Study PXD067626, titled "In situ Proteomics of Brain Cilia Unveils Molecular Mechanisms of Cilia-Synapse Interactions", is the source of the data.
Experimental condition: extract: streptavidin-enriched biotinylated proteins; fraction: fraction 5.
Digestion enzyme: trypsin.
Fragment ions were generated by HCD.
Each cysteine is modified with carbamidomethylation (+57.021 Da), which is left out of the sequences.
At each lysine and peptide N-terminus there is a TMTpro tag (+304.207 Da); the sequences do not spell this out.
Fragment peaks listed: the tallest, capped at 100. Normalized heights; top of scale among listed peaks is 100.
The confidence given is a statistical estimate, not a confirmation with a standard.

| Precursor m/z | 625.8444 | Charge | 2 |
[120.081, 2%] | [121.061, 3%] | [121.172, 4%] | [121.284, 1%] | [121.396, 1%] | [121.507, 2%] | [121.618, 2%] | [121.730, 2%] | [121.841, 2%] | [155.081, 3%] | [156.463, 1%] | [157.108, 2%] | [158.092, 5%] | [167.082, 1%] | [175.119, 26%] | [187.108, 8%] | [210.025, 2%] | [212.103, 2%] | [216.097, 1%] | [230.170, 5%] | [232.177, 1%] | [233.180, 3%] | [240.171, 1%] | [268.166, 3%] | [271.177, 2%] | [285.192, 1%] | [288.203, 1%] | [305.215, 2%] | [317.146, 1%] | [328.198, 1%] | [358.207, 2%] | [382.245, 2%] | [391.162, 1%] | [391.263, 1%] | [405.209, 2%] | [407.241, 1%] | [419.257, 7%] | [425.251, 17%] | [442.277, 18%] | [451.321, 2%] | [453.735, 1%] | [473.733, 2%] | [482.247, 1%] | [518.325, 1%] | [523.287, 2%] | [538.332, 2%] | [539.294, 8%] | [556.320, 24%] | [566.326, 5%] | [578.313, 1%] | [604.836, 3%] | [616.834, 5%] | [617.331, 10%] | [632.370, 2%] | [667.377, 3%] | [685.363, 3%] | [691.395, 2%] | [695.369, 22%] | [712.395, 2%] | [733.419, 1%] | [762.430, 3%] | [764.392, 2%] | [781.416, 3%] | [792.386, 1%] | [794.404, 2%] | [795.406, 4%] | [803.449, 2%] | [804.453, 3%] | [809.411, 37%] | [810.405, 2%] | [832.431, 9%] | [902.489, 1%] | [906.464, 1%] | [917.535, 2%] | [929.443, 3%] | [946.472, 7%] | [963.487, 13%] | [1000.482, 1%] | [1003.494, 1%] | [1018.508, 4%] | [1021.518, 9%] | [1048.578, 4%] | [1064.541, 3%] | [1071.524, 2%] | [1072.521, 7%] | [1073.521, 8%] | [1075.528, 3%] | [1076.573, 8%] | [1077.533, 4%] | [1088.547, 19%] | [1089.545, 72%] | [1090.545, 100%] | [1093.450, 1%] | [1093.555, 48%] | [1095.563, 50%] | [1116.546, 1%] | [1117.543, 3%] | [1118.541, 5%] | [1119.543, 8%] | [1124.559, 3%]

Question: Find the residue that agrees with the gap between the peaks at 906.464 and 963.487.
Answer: Observed 57.023, residue mass 57.021, matched to glycine (G).

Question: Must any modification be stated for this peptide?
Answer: No, none to report.

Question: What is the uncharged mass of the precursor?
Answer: 1249.674 Da; that is (m/z − 1.00728) times 2.

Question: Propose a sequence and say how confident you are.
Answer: NFENPGLR [very high, 99%]

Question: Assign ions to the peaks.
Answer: 120.08 -> F immonium; 157.11 -> y1-H2O; 158.09 -> y1-NH3; 175.12 -> y1; 268.17 -> internal-PGL; 271.18 -> y2-NH3; 288.20 -> y2; 305.22 -> tag ion; 328.20 -> y3-NH3; 391.16 -> internal-FEN; 391.26 -> a1; 419.26 -> b1; 425.25 -> y4-NH3; 442.28 -> y4; 538.33 -> a2; 539.29 -> y5-NH3; 556.32 -> y5; 566.33 -> b2; 616.83 -> precursor-H2O^2; 617.33 -> precursor-NH3^2; 667.38 -> a3; 685.36 -> y6; 695.37 -> b3; 781.42 -> a4; 792.39 -> b4-NH3; 809.41 -> b4; 832.43 -> y7; 906.46 -> b5; 963.49 -> b6; 1048.58 -> a7; 1076.57 -> b7

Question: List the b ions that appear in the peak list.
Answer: b1, b2, b3, b4, b5, b6 and b7.

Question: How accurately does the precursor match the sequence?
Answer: We calculate m/z 625.8443, so the error is +0.2 ppm.